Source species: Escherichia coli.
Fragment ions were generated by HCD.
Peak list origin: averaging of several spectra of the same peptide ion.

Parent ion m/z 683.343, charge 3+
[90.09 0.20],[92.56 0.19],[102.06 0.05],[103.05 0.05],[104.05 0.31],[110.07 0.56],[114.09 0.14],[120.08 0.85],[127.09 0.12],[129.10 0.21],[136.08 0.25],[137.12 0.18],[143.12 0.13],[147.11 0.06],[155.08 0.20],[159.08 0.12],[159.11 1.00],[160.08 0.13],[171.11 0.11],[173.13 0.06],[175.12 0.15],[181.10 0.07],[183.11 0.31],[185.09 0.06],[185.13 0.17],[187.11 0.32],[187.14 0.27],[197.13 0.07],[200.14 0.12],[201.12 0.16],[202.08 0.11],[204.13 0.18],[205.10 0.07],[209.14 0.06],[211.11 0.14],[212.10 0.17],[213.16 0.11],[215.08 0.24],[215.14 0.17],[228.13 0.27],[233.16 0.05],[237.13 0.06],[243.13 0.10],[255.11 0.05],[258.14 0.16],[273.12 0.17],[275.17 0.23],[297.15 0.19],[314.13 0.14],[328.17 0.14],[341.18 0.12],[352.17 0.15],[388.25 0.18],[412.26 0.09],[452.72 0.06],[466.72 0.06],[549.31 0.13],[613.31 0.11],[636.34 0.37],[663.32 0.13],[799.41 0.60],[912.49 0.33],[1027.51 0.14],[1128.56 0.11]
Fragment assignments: 159.11 [a2] | 120.08 [F immonium] | 799.41 [y6] | 110.07 [H immonium] | 636.34 [y5] | 912.49 [y7] | 187.11 [b2] | 104.05 [M immonium] | 187.14 [internal TL-28] | 228.13 [internal QV] | 136.08 [Y immonium] | 155.08 [internal GP] | 185.13 [y1] | 215.14 [internal TL] | 1027.51 [y8] | 314.13 [internal PTD] | 549.31 [y4] | 127.09 [internal GP-28] | 200.14 [internal QV-28] | 1128.56 [y9] | 613.31 [y10^2] | 412.26 [y3] | 197.13 [internal TL-18]
Rank 1: SVMTLFSGPTDIYSHQVR[Label:13C(6)15N(4)], probability 0.99
Mods: a heavy SILAC label on R18 | Formula: C84[13C]6H140N20[15N]4O28S | Backbone bonds with an ion: 10 of 17 | Residues the ladder does not order: S1-V2, M3-G8, Q16-V17